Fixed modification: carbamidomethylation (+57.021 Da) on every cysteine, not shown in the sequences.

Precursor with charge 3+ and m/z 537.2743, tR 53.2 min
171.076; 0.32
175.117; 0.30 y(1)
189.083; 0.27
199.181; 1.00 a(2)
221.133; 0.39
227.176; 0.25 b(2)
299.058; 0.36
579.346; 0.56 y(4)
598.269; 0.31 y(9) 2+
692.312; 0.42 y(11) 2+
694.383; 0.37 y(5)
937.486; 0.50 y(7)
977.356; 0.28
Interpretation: ILTSEENEDKYLR - probable
Chemical formula: C69H112N18O26
Calculated mass: 1608.7995 Da
Share of listed intensity explained: 70%
Observed mass: 1608.801 Da

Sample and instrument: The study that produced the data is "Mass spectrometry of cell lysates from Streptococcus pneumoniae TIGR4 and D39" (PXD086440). Species listed for the study: Streptococcus pneumoniae TIGR4 and Streptococcus pneumoniae D39. Sample details: strain: D39; genotype: wild type; material: cell lysate; extract: size-exclusion fractions 4-5, >10 kDa, SDS-PAGE band. The proteins underwent trypsin digestion. Run on Q Exactive HF.